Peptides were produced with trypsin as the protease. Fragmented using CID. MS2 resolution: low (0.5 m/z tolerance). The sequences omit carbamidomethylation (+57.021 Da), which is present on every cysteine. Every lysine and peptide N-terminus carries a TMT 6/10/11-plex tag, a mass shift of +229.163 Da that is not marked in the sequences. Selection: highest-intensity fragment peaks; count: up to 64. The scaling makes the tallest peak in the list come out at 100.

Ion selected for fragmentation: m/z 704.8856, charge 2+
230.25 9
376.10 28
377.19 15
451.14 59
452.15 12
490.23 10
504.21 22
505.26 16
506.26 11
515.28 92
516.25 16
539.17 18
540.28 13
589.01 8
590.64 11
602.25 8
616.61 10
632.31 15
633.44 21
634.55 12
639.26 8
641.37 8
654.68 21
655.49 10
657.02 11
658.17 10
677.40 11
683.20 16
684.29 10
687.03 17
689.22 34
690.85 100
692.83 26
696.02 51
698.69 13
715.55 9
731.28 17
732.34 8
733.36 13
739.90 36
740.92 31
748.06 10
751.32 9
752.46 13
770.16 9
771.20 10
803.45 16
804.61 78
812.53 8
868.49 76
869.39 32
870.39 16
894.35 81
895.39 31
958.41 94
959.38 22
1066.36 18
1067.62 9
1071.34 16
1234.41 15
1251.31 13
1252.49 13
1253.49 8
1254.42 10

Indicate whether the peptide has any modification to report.
No modifications to list.

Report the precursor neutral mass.
1407.757 Da = 2 × (m/z − 1.00728).

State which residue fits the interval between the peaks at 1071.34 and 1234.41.
The observed gap, 163.07, agrees with the residue mass of tyrosine (Y), 163.06.

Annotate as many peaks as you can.
451.14: y(3), 894.35: y(7), 1066.36: y(9), 515.28: b(3), 602.25: b(4), 958.41: b(7), 1071.34: b(8), 1234.41: b(9), 696.02: p-H2O++, 452.15: y(3) M+1, 516.25: b(3) M+1, 895.39: y(7) M+1, 959.38: b(7) M+1

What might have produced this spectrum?
LGDSLQDLYR
Assignment confidence: 0.99

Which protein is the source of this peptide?
Connector enhancer of kinase suppressor of ras 2 (CNKSR2, Q8WXI2, Homo sapiens), residues 905 to 914; the same sequence is also encoded elsewhere (other genes: 1).

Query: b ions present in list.
b3, b4, b7, b8 and b9.

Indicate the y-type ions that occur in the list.
y3, y7 and y9.

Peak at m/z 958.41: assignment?
For m/z 958.41, the assignment is b(7): the first 7 residues (LGDSLQD), charge 1+.